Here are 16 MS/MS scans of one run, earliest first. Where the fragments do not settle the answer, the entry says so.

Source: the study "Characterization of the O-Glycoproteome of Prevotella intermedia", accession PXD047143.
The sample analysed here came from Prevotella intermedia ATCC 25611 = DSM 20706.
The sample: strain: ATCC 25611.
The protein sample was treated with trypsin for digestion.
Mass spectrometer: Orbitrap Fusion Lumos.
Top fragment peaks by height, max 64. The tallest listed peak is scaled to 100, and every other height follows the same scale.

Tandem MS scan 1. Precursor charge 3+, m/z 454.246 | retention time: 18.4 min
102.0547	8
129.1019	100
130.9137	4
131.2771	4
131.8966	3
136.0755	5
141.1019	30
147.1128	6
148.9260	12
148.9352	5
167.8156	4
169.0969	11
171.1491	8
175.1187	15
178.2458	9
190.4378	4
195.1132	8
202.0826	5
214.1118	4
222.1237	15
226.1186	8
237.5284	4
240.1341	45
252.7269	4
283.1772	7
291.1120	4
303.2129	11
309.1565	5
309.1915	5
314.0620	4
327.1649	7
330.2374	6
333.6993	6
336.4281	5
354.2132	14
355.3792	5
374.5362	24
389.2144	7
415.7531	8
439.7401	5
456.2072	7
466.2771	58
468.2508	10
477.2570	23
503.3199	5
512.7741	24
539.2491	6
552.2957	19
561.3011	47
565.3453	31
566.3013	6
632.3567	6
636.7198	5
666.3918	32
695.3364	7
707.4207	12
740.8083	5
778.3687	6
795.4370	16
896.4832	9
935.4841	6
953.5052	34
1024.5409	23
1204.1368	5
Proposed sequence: [Glu->pyro-Glu]-EKPAGTETVYKR
ID confidence: 75%
Marked peaks: y3 (466.2771), y10 2+ (561.3011), b2 (240.1341), y8 (953.5052), y5 (666.3918), y4 (565.3453), y10 3+ (374.5362), y9 2+ (512.7741), y9 (1024.5409), y8 2+ (477.2570), y10-H2O 2+ (552.2957), y6 (795.4370), b2-H2O (222.1237), y1 (175.1187), internal KPAG (354.2132), b3 2+ (169.0969), y2 (303.2129), y8-H2O 2+ (468.2508), y7 (896.4832), internal PAG (226.1186), Imm-E (102.0547), y6-H2O 2+ (389.2144), y4 2+ (283.1772), internal PAGT (327.1649), internal PAGTE (456.2072), b7 (695.3364), b8-H2O (778.3687), y5 2+ (333.6993), a3 (309.1915), y7-H2O 2+ (439.7401), Imm-Y (136.0755)

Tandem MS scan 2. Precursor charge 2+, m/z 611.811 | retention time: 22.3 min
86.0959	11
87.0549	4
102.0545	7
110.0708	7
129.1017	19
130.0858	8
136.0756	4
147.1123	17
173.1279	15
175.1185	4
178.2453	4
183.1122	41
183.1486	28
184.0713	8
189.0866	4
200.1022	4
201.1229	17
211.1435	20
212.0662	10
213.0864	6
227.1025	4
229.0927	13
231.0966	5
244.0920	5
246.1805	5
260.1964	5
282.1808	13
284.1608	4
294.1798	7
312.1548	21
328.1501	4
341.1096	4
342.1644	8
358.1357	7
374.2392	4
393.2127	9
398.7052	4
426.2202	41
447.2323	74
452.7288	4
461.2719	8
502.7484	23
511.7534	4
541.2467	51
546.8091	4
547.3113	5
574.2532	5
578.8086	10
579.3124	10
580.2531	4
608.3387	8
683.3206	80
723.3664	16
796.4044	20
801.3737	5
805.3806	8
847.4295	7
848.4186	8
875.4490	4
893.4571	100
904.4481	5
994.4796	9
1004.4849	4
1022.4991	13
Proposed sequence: VTEPIAAN[Deamidated]GHGR
ID confidence: 99%
PTMs: deamidation on N8
Matched intensity: 71%
Marked peaks: y9 (893.4571), y7 (683.3206), y9 2+ (447.2323), y5 (541.2467), y4 (426.2202), b2-H2O (183.1122), internal PI-CO (183.1486), y10-H2O 2+ (502.7484), b3-H2O (312.1548), y8 (796.4044), internal PI (211.1435), b2 (201.1229), a2 (173.1279), internal PIA (282.1808), y10 (1022.4991), Imm-L/I (86.0959), y7 2+ (342.1644), Imm-E (102.0545), Imm-H (110.0708), internal TE-H2O (213.0864), internal TE (231.0966), internal AN[Deamidated]G (244.0920), y10-H2O (1004.4849), internal TEP (328.1501), y1 (175.1185), y10 2+ (511.7534), internal EP (227.1025), y8 2+ (398.7052)

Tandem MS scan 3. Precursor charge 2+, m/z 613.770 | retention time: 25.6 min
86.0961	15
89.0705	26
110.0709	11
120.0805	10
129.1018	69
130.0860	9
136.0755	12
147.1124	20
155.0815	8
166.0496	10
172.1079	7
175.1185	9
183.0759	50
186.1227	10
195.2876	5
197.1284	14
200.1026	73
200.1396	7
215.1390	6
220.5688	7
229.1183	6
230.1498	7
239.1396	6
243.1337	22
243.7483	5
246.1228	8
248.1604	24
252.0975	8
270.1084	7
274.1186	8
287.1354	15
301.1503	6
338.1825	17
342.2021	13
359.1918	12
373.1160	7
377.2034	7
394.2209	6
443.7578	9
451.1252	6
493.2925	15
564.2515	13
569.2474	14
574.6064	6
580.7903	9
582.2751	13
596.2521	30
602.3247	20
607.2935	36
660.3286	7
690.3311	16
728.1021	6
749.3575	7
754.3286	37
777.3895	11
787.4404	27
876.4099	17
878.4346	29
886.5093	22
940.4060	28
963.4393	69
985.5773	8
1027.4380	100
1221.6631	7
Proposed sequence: AQSWM[Oxidation]SE[Methyl]ETK
ID confidence: 85%
PTMs: oxidation on M5 and methylation on E7
Matched intensity: 55%
Marked peaks: y8 (1027.4380), b2 (200.1026), y1-H2O (129.1018), y8-CH4SO (963.4393), b2-NH3 (183.0759), y6 (754.3286), y5 (607.2935), y7 (940.4060), y2 (248.1604), y1 (147.1124), y7-CH4SO (876.4099), y6-CH4SO (690.3311), b3 (287.1354), y9-H2O 2+ (569.2474), y3-H2O (359.1918), y1-NH3 (130.0860), y2-H2O (230.1498), y3 (377.2034), b3-NH3 (270.1084), a2 (172.1079)

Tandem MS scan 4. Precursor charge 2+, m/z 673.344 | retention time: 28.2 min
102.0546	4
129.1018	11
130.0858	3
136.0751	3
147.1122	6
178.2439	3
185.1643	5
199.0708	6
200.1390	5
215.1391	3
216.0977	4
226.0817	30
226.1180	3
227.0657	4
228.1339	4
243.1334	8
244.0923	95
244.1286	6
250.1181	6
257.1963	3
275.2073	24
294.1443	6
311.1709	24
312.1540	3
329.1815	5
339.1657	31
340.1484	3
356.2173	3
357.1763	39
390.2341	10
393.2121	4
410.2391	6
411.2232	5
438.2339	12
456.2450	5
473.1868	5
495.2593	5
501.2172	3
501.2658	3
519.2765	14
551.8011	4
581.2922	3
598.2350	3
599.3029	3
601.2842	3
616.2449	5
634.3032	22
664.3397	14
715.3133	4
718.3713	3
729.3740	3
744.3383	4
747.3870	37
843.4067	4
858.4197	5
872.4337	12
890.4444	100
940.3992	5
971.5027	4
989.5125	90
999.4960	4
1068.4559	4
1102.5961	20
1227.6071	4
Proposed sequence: ENIVE[Methyl]LDEDKK
ID confidence: 90%
PTMs: methylation on E5
Matched intensity: 84%
Marked peaks: y7 (890.4444), b2 (244.0923), y8 (989.5125), b3 (357.1763), y6 (747.3870), b3-H2O (339.1657), b2-H2O (226.0817), y2 (275.2073), y5 (634.3032), y9 (1102.5961), y4 (519.2765), precursor-H2O 2+ (664.3397), y7-H2O (872.4337), b4-H2O (438.2339), y1-H2O (129.1018), y3 (390.2341), internal VE[Methyl] (243.1334), internal DK (244.1286), y1 (147.1122), internal LDED (473.1868), y8 2+ (495.2593), a3 (329.1815), b4 (456.2450), internal NI-CO (200.1390), y9 2+ (551.8011), a1 (102.0546), a2 (216.0977), y8-H2O (971.5027), b2-NH3 (227.0657), internal NI (228.1339), internal IVE[Methyl] (356.2173), internal E[Methyl]LDE (501.2172), y4-H2O (501.2658), y6-H2O (729.3740), b5 (599.3029), y2-H2O (257.1963), b3-NH3 (340.1484), b5-H2O (581.2922), internal VE[Methyl]-CO (215.1391), y1-NH3 (130.0858)

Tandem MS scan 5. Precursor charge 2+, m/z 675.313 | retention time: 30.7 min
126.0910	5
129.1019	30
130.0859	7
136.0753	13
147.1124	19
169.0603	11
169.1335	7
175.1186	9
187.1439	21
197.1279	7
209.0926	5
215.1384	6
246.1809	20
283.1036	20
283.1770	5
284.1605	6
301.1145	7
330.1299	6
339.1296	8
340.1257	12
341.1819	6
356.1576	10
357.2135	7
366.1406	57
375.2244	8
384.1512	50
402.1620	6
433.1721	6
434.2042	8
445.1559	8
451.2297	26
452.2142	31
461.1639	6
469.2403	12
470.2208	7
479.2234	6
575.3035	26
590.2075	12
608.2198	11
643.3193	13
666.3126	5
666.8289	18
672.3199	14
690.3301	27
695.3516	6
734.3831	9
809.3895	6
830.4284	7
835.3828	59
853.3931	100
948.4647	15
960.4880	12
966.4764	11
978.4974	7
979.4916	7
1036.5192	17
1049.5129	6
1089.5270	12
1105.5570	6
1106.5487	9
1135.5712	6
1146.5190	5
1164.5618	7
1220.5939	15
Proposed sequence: EGNT[Dehydrated]IYDAEEVK
ID confidence: 70%
Lower-ranked matches: EGNTIYD[Dehydrated]AEEVK (15%)
Marked peaks, assuming the first: y7 (853.3931), y7-H2O (835.3828), b4-H2O (366.1406), b4 (384.1512), y1-H2O (129.1019), y6 (690.3301), y5 (575.3035), y2 (246.1809), b3-H2O (283.1036), y1 (147.1124), y8-H2O (948.4647), y6-H2O (672.3199), Imm-Y (136.0753), b2-H2O (169.0603), y8 (966.4764), a4 (356.1576), y3 (375.2244), internal DAEE (445.1559), internal T[Dehydrated]I (197.1279), y3-H2O (357.2135), b3 (301.1145), internal T[Dehydrated]I-CO (169.1335), y1-NH3 (130.0859), y9 (1049.5129), internal AEE (330.1299), b5-H2O (479.2234), precursor-H2O 2+ (666.3126)

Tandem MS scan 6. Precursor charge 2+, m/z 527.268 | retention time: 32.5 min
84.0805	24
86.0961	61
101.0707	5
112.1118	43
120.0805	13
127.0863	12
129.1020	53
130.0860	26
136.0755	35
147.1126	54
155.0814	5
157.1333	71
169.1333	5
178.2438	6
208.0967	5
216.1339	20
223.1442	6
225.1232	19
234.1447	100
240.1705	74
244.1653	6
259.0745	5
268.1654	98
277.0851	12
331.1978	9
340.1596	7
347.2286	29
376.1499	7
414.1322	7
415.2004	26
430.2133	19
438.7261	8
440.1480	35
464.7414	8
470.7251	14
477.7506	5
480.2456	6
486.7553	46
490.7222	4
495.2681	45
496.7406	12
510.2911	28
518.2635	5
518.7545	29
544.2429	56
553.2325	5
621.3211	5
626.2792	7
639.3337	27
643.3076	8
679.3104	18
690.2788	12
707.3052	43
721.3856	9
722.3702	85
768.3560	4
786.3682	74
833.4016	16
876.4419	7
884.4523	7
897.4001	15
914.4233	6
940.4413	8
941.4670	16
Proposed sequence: [Delta:H(2)C(2)]-LQM[Oxidation]EYLSK
ID confidence: 90%
PTMs: an acetaldehyde adduct on the N-terminus and oxidation on M3
Matched intensity: 76%
Marked peaks: y2 (234.1447), b2 (268.1654), y6-CH4SO (722.3702), y6 (786.3682), a2 (240.1705), Imm-L/I (86.0961), b4 (544.2429), y1 (147.1126), y1-H2O (129.1020), precursor-CH4SO 2+ (495.2681), a1 (112.1118), b5 (707.3052), internal M[Oxidation]EY (440.1480), Imm-Y (136.0755), precursor-NH3 2+ (518.7545), y3 (347.2286), y4 (510.2911), y5 (639.3337), b3 (415.2004), y1-NH3 (130.0860), Imm-K-NH3 (84.0805), y2-H2O (216.1339), a5 (679.3104), y7-NH3 (897.4001), b5-NH3 (690.2788), internal M[Oxidation]E (277.0851), b5-CH4SO (643.3076), b4-CH4SO (480.2456), y7 (914.4233), internal M[Oxidation]EYL (553.2325), y5-H2O (621.3211), precursor-H2O 2+ (518.2635), Imm-Q (101.0707), internal M[Oxidation]E-H2O (259.0745), y6-H2O (768.3560)

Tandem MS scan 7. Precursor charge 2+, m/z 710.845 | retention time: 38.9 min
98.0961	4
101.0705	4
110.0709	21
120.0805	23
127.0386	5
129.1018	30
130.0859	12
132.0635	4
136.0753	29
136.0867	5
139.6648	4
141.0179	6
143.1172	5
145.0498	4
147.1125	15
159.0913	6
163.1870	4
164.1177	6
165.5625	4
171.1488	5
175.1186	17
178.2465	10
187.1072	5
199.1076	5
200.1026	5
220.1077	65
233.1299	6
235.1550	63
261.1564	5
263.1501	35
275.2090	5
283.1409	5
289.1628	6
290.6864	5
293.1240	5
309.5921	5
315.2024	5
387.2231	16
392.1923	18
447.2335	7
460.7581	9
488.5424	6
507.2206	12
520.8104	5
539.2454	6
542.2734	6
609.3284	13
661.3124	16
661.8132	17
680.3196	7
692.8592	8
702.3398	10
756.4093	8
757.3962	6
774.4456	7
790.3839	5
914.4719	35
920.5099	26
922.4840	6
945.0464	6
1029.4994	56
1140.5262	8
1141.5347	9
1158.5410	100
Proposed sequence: [Delta:H(2)C(2)]-VHEDGTITFGYR
ID confidence: 45%
Marked peaks: y10 (1158.5410), a2 (235.1550), y9 (1029.4994), b2 (263.1501), y8 (914.4719), Imm-Y (136.0753), Imm-F (120.0805), Imm-H (110.0709), b3 (392.1923), y1 (175.1186), b4 (507.2206), precursor-NH3 2+ (702.3398), y10-H2O isotope (1141.5347), y6 (756.4093), y10-H2O (1140.5262), y4 (542.2734), a1 (98.0961)

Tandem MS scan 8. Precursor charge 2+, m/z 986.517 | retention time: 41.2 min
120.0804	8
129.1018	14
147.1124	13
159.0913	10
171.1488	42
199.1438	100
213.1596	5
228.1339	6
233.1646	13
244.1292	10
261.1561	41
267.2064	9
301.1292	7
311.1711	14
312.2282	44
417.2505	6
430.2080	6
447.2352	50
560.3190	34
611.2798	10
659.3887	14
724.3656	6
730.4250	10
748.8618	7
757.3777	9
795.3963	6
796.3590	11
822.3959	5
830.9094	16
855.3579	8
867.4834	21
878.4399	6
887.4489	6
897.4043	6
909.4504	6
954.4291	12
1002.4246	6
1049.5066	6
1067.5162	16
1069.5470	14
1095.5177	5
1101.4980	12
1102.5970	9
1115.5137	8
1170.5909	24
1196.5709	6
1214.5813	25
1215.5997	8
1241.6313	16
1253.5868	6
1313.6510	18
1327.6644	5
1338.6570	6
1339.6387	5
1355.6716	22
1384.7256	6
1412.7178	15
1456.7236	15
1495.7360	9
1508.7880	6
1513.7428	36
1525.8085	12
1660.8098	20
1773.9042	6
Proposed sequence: VVLFGTNATSS[Formyl]HAVIWNK
ID confidence: 45%
Lower-ranked matches: VVLFGTNATS[Formyl]SHAVIWNK (45%)
Marked peaks, assuming the first: b2 (199.1438), y3 (447.2352), b3 (312.2282), a2 (171.1488), y2 (261.1561), y14 (1513.7428), y4 (560.3190), y10 (1170.5909), y12 (1355.6716), y7 (867.4834), y15 (1660.8098), b13 (1313.6510), y11 (1241.6313), y15 2+ (830.9094), y13 (1456.7236), b14 (1412.7178), y1-H2O (129.1018), y9 (1069.5470), y5 (659.3887), y1 (147.1124), b15 (1525.8085), Imm-W (159.0913), y6 (730.4250), y2-NH3 (244.1292), y14-H2O (1495.7360), y14 2+ (757.3777), Imm-F (120.0804), y14-NH3 2+ (748.8618), internal WN (301.1292), y3-NH3 (430.2080), b15-NH3 (1508.7880), y16 (1773.9042), y12-NH3 (1338.6570), y16 2+ (887.4489), a14 (1384.7256), y16-H2O 2+ (878.4399), internal VLFG (417.2505), y15-NH3 2+ (822.3959), internal VL (213.1596)

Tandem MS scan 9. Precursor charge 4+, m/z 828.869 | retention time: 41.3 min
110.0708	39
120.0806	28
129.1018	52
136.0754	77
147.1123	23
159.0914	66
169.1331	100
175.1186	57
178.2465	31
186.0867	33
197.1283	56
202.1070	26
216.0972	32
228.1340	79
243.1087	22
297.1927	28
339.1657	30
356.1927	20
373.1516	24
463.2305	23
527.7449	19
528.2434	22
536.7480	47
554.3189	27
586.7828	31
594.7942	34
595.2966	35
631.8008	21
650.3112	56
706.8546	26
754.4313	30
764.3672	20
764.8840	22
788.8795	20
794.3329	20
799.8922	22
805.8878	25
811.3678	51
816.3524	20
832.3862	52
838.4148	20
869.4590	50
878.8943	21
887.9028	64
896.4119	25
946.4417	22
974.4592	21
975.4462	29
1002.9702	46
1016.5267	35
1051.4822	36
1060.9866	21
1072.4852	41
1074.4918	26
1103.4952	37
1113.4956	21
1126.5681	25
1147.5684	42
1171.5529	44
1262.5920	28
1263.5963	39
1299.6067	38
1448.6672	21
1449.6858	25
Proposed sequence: WGESQVEM[Oxidation]ETNGGVQSQWDMFDTVNHKR picked at isotope +1
ID confidence: 95%
PTMs: oxidation on M8
Matched intensity: 35%
Marked peaks: Imm-W (159.0914), y14-NH3 2+ (887.9028), y1 (175.1186), y13 2+ (832.3862), y7 (869.4590), y17 2+ (1002.9702), y9 (1147.5684), y10 isotope (1263.5963), Imm-H (110.0708), y18-NH3 2+ (1051.4822), y8 (1016.5267), y6 (754.4313), y10 (1262.5920), Imm-F (120.0806), y4 (554.3189), y14 2+ (896.4119), b3 (373.1516), y11 (1448.6672), y16 2+ (974.4592), y10 2+ (631.8008), b7 (816.3524)

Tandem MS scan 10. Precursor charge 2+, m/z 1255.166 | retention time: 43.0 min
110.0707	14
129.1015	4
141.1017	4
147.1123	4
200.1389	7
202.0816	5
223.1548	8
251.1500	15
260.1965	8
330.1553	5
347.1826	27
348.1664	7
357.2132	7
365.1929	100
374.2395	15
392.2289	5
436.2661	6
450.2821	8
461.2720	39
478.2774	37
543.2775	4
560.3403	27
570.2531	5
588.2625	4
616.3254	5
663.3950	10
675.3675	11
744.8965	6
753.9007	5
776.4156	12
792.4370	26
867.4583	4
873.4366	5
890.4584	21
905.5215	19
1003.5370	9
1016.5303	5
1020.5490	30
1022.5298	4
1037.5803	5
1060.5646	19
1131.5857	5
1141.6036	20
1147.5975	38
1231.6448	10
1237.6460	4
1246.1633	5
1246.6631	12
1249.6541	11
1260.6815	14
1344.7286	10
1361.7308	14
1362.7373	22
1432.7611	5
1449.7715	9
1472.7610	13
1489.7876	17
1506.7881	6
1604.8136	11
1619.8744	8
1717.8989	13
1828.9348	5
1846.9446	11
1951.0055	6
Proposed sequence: NIHIK[Carbamidomethyl]ELDQTISGLNTDVSNLK
ID confidence: 90%
PTMs: carbamidomethylation on K5
Matched intensity: 94%
Marked peaks: b3 (365.1929), y4 (461.2720), y11 (1147.5975), b4 (478.2774), b8 (1020.5490), y5 (560.3403), b3-H2O (347.1826), b6 (792.4370), b11 (1362.7373), y8 (890.4584), y20 2+ (1141.6036), b7 (905.5215), y10 (1060.5646), y14 (1489.7876), internal IH (251.1500), y3 (374.2395), Imm-H (110.0707), y13 (1361.7308), y12 (1260.6815), y16 (1717.8989), y14-NH3 (1472.7610), y7 (776.4156), precursor-NH3 2+ (1246.6631), y15 (1604.8136), y6 (675.3675), b10 (1249.6541), y17 (1846.9446), b10-H2O (1231.6448), b5 (663.3950), b11-H2O (1344.7286), y9 (1003.5370), b12 (1449.7715), b14 (1619.8744), y2 (260.1965), a4 (450.2821), internal IH-CO (223.1548), b3-NH3 (348.1664), a2 (200.1389), y3-NH3 (357.2132), b13 (1506.7881), b13-H2O 2+ (744.8965), internal HIK[Carbamidomethyl] (436.2661), y8-NH3 (873.4366), internal SN (202.0816), y18 2+ (1016.5303), b9-NH3 (1131.5857), precursor-H2O 2+ (1246.1633), b13 2+ (753.9007), y17-H2O (1828.9348), y1-H2O (129.1015), internal K[Carbamidomethyl]ELD (543.2775), y1 (147.1123), b15 2+ (867.4583)

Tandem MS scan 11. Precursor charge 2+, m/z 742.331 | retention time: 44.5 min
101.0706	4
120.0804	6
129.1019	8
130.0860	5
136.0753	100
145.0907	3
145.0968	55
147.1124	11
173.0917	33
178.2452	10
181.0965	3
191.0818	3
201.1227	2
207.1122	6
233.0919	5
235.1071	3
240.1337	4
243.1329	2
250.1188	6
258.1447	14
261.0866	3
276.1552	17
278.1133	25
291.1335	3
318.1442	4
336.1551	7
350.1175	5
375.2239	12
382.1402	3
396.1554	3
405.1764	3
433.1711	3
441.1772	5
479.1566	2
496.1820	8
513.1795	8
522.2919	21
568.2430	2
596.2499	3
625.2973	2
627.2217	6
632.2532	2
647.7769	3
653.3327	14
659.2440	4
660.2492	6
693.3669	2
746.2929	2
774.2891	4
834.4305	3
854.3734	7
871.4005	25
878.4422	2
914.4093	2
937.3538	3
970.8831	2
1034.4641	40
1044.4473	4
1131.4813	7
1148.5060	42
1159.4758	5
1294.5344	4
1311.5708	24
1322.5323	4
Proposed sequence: TAYNYW[Dioxidation]MFVEK
ID confidence: 90%
PTMs: dioxidation on W6
Matched intensity: 86%
Marked peaks: Imm-Y (136.0753), a2 (145.0968), y8 (1148.5060), y7 (1034.4641), b2 (173.0917), internal YN (278.1133), y6 (871.4005), y9 (1311.5708), y4 (522.2919), y2 (276.1552), y5 (653.3327), y2-H2O (258.1447), y3 (375.2239), y1 (147.1124), y1-H2O (129.1019), internal YW[Dioxidation]M (513.1795), internal NYW[Dioxidation] (496.1820), b3 (336.1551), y6-NH3 (854.3734), y8-NH3 (1131.4813), internal AY-CO (207.1122), internal YN-CO (250.1188), Imm-F (120.0804), internal NYW[Dioxidation]M (627.2217), internal YW[Dioxidation]MF (660.2492), internal W[Dioxidation]M (350.1175), internal YNY (441.1772), y1-NH3 (130.0860), internal YNYW[Dioxidation] (659.2440), y9-NH3 (1294.5344), b3-H2O (318.1442), internal YW[Dioxidation] (382.1402), b4-NH3 (433.1711), internal W[Dioxidation]MFV (596.2499), y9-NH3 2+ (647.7769), internal AY (235.1071)

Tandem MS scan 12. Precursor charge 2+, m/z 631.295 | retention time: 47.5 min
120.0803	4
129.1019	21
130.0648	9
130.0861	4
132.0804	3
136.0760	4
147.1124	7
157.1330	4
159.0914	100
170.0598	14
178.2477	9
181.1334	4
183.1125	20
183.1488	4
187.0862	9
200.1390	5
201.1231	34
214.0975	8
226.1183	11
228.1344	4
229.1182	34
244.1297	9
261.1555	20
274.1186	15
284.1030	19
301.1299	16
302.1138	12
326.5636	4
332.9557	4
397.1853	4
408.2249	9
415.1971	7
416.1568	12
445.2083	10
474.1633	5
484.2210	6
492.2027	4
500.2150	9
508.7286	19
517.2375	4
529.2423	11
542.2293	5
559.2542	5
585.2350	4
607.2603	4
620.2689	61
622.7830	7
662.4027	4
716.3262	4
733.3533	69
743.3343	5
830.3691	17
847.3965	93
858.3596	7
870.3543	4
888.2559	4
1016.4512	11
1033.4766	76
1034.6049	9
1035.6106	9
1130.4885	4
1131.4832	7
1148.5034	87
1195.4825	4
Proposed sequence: IDWNIN[Ammonia-loss]DFNK
ID confidence: 75%
Marked peaks: Imm-W (159.0914), y7 (847.3965), y9 (1148.5034), y8 (1033.4766), y6 (733.3533), y5 (620.2689), b2 (229.1182), a2 (201.1231), y1-H2O (129.1019), y2 (261.1555), y8-NH3 2+ (508.7286), y7-NH3 (830.3691), internal WN (301.1299), internal DW-CO (274.1186), internal DW (302.1138), internal DWN (416.1568), b4 (529.2423), y8-NH3 (1016.4512), y3 (408.2249), y2-NH3 (244.1297), y1 (147.1124), y9-NH3 (1131.4832), b3 (415.1971), precursor-NH3 2+ (622.7830), internal N[Ammonia-loss]DFN (474.1633), internal NI-CO (200.1390), y6-NH3 (716.3262), y1-NH3 (130.0861), Imm-F (120.0803), y9-H2O (1130.4885), internal NI (228.1344), y8 2+ (517.2375), b3-H2O (397.1853)

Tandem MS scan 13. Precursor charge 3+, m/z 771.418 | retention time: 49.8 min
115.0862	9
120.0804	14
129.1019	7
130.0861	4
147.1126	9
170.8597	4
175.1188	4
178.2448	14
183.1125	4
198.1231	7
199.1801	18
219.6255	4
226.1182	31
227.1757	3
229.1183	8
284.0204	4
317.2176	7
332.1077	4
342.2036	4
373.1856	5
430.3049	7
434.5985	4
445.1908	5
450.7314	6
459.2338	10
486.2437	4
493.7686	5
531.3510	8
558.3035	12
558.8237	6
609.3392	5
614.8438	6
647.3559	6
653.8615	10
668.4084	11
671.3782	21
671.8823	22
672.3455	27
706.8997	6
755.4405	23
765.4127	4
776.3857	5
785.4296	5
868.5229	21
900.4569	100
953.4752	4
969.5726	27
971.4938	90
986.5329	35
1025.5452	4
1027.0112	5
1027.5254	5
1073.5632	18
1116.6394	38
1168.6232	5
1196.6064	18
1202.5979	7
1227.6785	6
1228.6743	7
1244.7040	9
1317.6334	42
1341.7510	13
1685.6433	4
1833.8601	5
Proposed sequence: [Delta:H(2)C(2)]-RFEVNLDAPQFTLSHTIGLK
ID confidence: 70%
Marked peaks: b7 (900.4569), b8 (971.4938), y10 (1116.6394), internal PQ (226.1182), b5 (672.3455), y9 (969.5726), y7 (755.4405), y12 2+ isotope (671.8823), y8 (868.5229), y12 2+ (671.3782), b10 (1196.6064), Imm-F (120.0804), y12 (1341.7510), b4 (558.3035), y6 (668.4084), b3 (459.2338), y11 (1244.7040), y1 (147.1126), internal EV (229.1183), y5 (531.3510), y11-NH3 isotope (1228.6743), y1-H2O (129.1019), internal PQ-CO (198.1231), y3 (317.2176), y4 (430.3049), b7 2+ (450.7314), y13 2+ (706.8997), y11-NH3 (1227.6785), y10 2+ (558.8237), b6 (785.4296), internal PQF (373.1856), y1-NH3 (130.0861), precursor-H2O 3+ (765.4127), b8-H2O (953.4752)

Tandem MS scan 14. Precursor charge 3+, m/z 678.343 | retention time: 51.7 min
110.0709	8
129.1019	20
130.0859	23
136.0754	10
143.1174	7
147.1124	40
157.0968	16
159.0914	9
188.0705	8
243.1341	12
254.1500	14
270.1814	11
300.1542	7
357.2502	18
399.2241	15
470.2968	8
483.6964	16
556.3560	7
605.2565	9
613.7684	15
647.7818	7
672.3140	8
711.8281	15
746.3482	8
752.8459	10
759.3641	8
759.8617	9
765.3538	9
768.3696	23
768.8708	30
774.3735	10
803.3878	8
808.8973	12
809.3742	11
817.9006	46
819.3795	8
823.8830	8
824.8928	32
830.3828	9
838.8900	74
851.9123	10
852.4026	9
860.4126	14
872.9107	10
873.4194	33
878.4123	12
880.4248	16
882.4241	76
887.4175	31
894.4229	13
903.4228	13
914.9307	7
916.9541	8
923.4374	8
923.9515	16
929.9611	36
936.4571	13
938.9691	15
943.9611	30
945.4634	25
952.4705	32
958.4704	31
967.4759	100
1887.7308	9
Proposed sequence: VGIEVLSPIYSYTSEPIK plus a calcium ion in place of two protons (+37.947 Da), site not determined
ID confidence: 40%
Marked peaks: y17 2+ (967.4759), y15 2+ (882.4241), y14 2+ (817.9006), y1 (147.1124), y16-H2O 2+ (929.9611), y15-H2O 2+ (873.4194), y17-H2O 2+ (958.4704), y13 2+ isotope (768.8708), y13 2+ (768.3696), y1-NH3 (130.0859), a2 (129.1019), y3 (357.2502), b2 (157.0968), y12 2+ (711.8281), y16 2+ (938.9691), b4 (399.2241), y14-H2O 2+ (808.8973), internal IE (243.1341), b3 (270.1814), Imm-Y (136.0754), y13-NH3 2+ (759.8617), y13-H2O 2+ (759.3641), internal GIE (300.1542)

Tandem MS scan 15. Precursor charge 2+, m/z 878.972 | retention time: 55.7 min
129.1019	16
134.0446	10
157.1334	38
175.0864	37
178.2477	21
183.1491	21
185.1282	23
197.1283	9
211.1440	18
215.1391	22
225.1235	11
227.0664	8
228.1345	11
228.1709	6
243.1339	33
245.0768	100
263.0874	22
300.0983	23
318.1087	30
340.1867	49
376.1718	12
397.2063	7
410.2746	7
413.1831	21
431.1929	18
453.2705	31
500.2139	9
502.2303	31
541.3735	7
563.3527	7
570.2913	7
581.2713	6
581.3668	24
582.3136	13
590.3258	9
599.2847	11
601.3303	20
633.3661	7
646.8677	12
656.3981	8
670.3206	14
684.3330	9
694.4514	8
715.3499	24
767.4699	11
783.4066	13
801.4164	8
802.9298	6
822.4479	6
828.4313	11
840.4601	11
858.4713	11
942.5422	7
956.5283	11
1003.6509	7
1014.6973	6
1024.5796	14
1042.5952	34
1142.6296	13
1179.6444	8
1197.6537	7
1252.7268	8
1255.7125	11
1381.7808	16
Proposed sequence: ALW[Oxidation]DLSVKLPIEIED
ID confidence: 75%
Marked peaks: y2-H2O (245.0768), internal PIE (340.1867), a2 (157.1334), b9 (1042.5952), internal LPIE (453.2705), b4 (502.2303), y6 (715.3499), b2 (185.1282), y2 (263.0874), internal LW[Oxidation]D (431.1929), b12 (1381.7808), b9-H2O (1024.5796), y10 (1142.6296), internal PIEIE (582.3136), b7-H2O (783.4066), y3 (376.1718), y7 (828.4313), y11 (1255.7125), y8 (956.5283), y1 (134.0446), b6-H2O (684.3330), b11 (1252.7268), b7 (801.4164)

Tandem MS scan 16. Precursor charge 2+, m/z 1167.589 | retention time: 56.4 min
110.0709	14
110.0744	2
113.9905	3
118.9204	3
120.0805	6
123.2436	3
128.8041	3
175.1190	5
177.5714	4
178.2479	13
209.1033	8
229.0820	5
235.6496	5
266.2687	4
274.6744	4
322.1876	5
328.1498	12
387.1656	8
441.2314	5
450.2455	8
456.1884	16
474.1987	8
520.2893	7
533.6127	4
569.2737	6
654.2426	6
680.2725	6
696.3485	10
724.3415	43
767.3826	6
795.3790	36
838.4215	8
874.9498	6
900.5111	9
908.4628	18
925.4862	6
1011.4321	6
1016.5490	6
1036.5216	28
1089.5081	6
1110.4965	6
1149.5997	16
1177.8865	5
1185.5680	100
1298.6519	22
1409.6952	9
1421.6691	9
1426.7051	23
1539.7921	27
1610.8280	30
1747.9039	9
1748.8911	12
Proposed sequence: [Glu->pyro-Glu]-EAFGSIHALQIPSYFGNPTFR
ID confidence: 75%
Marked peaks: y10 (1185.5680), b7 (724.3415), b8 (795.3790), y14 (1610.8280), b10 (1036.5216), y13 (1539.7921), y12 (1426.7051), y11 (1298.6519), b9 (908.4628), b5-H2O (456.1884), b11 (1149.5997), Imm-H (110.0709), a7 (696.3485), y15 (1747.9039), y12-NH3 (1409.6952), internal HA (209.1033), internal HALQ (450.2455), b5 (474.1987), b4 (387.1656), y7 (838.4215), y4 (520.2893), b6-H2O (569.2737), a8 (767.3826), Imm-F (120.0805), y2 (322.1876), y1 (175.1190)